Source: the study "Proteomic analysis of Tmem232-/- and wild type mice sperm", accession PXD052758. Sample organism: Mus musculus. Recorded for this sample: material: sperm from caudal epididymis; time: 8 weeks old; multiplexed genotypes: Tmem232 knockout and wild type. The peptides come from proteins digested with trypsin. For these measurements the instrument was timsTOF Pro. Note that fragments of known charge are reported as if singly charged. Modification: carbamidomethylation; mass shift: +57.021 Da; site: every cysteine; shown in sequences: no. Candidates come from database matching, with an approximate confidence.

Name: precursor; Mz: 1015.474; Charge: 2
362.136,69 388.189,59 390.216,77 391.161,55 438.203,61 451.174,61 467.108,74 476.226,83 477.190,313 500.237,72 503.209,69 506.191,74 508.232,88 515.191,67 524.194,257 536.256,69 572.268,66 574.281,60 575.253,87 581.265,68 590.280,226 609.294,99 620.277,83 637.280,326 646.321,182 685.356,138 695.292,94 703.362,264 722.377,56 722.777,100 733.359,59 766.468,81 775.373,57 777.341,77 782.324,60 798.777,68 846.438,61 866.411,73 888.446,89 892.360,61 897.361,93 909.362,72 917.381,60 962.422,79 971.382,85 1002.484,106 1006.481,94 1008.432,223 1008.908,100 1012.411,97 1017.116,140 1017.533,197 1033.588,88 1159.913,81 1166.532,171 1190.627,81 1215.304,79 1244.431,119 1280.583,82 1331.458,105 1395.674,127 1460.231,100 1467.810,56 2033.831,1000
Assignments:
- 646.321: y5
- 775.373: y6 +E
- 888.446: y7 +L
- 1002.484: y8 +N
- 1280.583: y10 +DY
- 524.194: b5
- 637.280: b6 +I
- 500.237: y4-NH3
- 574.281: y9-H2O 2+
- 362.136: b3-H2O
- 506.191: b5-H2O
- 609.294: a6
- 1006.481: precursor-H2O 2+
Best match: ESYSGIIDYNLEEQDVR (highly likely, 90%)
Molecular formula: C87H132N22O34
Monoisotopic mass: 2028.9276 Da
Intensity explained: 21%
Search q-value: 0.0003
Protein: Annexin A9 (Anxa9, Q9JHQ0)
Taxon: Mus musculus
Observed mass: 2028.933 Da